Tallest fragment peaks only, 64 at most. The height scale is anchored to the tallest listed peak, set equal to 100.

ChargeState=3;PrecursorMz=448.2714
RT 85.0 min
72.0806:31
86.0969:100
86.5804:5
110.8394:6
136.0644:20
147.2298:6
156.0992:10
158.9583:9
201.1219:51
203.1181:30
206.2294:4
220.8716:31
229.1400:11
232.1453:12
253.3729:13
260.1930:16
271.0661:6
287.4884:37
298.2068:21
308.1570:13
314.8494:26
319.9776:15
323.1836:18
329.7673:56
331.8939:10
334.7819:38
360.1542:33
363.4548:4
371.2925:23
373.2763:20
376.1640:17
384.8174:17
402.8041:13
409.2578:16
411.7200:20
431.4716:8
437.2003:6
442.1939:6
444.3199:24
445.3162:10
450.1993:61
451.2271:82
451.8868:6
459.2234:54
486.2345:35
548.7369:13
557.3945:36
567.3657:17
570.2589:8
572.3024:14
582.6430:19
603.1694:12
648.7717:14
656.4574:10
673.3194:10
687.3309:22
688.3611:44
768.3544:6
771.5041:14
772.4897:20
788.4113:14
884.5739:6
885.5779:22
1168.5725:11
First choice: DLMVLDVLALIK (0.99)
Modified residues: none; Molecular formula: C62H111N13O17S; Mass error: -1.3 ppm; Intensity explained: 33%; Source protein: Succinate dehydrogenase iron-sulfur subunit (sdhB, Q88FA8); Residues whose order the peaks leave open: D1-M3, I11-K12
Fragment assignments:
- 260.1930: y2
- 373.2763: y3
- 444.3199: y4
- 557.3945: y5
- 656.4574: y6
- 771.5041: y7
- 884.5739: y8
- 360.1542: b3
- 459.2234: b4
- 572.3024: b5
- 687.3309: b6
- 201.1219: a2
- 298.2068: int LAL
- 72.0806: imm. V
- 86.0969: imm. L/I

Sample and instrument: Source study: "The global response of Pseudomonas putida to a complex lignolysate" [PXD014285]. The sample originates from Pseudomonas putida KT2440. The sample: strain: KT2440; material: cell pellet; time: 10 hours. Proteolytic enzyme: trypsin. The instrument used was 6550 iFunnel Q-TOF LC/MS.